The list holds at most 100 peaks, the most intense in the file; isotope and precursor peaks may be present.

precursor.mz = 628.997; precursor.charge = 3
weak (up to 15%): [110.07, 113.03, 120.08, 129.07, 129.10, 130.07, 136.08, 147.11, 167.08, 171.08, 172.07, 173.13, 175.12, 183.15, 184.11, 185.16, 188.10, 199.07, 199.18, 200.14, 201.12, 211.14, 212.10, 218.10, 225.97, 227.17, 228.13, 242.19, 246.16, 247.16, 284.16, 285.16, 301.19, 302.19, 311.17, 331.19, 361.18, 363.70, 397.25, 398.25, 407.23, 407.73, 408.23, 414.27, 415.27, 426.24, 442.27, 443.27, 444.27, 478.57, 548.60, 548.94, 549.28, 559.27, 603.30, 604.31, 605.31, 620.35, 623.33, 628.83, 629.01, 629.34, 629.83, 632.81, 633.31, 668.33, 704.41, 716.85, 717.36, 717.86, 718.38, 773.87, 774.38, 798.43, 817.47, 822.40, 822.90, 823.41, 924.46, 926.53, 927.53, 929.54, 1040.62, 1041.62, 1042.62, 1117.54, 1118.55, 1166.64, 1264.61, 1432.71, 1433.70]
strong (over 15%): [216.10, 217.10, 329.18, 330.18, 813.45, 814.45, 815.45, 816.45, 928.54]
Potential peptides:
1. KIPNPAFFEDLH(cam)PFR 0.35
2. other 0.65
Peak annotations:
m/z 175.12: y1
m/z 363.70: y5++
m/z 1117.54: y8
m/z 559.27: y8++
m/z 1264.61: y9
m/z 632.81: y9++
m/z 668.33: y10++
m/z 1432.71: y11
m/z 716.85: y11++
m/z 773.87: y12++
m/z 822.40: y13++
m/z 548.60: y13+++
m/z 242.19: b2
m/z 623.33: p-NH3+++
m/z 110.07: imm H
m/z 120.08: imm F
m/z 548.94: y13+++ 13C
m/z 549.28: y13+++ 13C2
m/z 717.36: y11++ 13C
m/z 717.86: y11++ 13C2
m/z 774.38: y12++ 13C
m/z 822.90: y13++ 13C
m/z 823.41: y13++ 13C2
m/z 1118.55: y8 13C
m/z 1433.70: y11 13C

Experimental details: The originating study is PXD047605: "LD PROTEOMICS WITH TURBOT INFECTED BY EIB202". Sample origin: Scophthalmus maximus. The sample: material: liver lipid droplets; time: 48 hours post-injection; treatment: PBS injection (control). The enzyme used for digestion was trypsin. Peptides were fragmented with HCD and the spectra were recorded on Q Exactive HF.